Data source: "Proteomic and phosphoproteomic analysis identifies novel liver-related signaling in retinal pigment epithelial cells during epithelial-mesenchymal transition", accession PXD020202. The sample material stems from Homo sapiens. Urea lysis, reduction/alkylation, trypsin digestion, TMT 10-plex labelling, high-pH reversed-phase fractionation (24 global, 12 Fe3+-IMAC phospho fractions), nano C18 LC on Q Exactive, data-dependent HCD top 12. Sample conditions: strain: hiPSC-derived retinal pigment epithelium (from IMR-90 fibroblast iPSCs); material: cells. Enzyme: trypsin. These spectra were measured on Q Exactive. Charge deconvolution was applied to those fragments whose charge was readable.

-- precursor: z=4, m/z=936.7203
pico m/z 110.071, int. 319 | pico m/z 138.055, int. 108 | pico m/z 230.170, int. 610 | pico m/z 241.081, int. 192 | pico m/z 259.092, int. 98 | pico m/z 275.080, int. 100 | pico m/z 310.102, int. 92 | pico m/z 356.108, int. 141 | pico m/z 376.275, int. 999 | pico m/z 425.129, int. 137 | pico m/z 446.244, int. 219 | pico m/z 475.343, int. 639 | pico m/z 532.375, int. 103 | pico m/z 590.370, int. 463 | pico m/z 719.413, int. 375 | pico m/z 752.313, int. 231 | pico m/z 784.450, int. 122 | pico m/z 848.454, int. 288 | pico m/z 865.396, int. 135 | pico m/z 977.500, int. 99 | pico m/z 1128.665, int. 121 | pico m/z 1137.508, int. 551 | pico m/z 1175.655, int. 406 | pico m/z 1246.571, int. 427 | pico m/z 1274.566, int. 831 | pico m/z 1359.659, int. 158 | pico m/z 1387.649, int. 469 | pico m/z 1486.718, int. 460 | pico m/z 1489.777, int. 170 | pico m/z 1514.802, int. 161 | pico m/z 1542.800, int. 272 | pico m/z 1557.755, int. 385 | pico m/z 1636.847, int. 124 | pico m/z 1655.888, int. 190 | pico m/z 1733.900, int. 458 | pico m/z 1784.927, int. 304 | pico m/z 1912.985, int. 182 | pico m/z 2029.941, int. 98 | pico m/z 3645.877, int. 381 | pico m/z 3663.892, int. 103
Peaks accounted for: 376.275 [y1], 230.170 [cleaved tag], 1733.900 [y14], 1175.655 [y9], 1557.755 [b25-98^2], 1784.927 [b12-98], 1542.800 [b10-98], 446.244 [b2], 1655.888 [b11-98], 1912.985 [b13-98], 1489.777 [y12], 1636.847 [y13], 784.450 [y5-17], 1128.665 [b6], 532.375 [y2]
Interpretation: (tmt)-SEPVK(tmt)EES(ph)SELEQPFAQDTSSVGPDRK(tmt) (50%) or (tmt)-SEPVK(tmt)EESS(ph)ELEQPFAQDTSSVGPDRK(tmt) (40%)
Neutral mass: 3742.852 Da